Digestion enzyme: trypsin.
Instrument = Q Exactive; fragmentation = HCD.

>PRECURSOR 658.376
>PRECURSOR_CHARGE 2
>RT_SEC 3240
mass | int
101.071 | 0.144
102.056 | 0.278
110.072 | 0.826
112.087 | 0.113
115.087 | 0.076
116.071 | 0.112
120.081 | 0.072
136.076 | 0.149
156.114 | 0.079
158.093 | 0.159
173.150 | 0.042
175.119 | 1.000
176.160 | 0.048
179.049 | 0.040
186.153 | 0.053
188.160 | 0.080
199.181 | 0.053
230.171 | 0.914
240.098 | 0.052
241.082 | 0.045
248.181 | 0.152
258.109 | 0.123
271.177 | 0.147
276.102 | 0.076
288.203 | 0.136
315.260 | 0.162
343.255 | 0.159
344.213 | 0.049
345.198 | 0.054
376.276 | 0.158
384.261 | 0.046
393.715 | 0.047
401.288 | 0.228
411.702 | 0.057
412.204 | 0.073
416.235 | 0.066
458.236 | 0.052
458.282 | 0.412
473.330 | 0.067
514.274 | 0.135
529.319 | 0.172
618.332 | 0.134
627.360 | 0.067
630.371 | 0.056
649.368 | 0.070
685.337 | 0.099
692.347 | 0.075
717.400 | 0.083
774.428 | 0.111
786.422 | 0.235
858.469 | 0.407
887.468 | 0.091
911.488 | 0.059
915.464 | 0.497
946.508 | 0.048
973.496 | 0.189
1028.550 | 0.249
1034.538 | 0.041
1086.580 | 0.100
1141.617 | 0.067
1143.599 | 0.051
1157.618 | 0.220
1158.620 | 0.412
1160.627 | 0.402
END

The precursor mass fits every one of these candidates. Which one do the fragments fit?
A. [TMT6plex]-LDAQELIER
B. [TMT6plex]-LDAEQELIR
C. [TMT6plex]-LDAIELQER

It's B: [TMT6plex]-LDAEQELIR. Ion matches (b and y): 8 for A, 11 for B and 7 for C.

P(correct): 99%
Ions assigned: 101.071 (immonium Q); 102.056 (immonium E); 112.087 (immonium R-NH3); 158.093 (y1-NH3); 175.119 (y1); 230.171 (cleaved tag); 240.098 (EQ-H2O internal); 258.109 (EQ internal); 271.177 (y2-NH3); 288.203 (y2); 315.260 (a1); 343.255 (b1); 384.261 (y3-NH3); 401.288 (y3); 458.282 (b2); 529.319 (b3); 649.368 (prec-H2O 2+); 786.422 (b5); 858.469 (y7); 887.468 (a6); 915.464 (b6); 973.496 (y8); 1028.550 (b7)